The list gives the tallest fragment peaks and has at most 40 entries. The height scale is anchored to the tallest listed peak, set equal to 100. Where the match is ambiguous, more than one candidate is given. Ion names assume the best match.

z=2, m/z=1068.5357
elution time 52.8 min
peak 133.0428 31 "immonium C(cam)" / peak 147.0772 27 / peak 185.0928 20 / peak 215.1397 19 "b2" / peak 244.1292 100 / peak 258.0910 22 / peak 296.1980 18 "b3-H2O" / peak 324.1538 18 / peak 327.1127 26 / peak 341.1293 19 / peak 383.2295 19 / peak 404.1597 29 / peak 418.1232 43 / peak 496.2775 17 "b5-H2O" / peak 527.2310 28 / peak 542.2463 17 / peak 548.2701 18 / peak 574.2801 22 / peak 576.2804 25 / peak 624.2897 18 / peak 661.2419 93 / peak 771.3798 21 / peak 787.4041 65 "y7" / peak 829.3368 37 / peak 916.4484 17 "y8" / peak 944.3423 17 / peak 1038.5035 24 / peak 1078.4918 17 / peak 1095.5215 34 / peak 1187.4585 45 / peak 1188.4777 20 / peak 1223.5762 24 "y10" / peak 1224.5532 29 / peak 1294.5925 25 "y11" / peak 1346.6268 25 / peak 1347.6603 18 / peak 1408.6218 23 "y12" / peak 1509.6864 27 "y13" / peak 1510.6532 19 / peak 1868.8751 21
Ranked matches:
- LTVAEITNAC(cam)FEPANQMVK 0.45
- ITVAEITNAC(cam)FEPANQMVK 0.45
These differ only by I and L, which have the same mass.
Neutral mass: 2135.057 Da

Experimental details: Recorded for this sample: organism: Turritopsis sp; material: cyst; treatment: mechanical injury. The protease here was trypsin. The peptide ions were fragmented by HCD; the mass spectrometer was LTQ Orbitrap.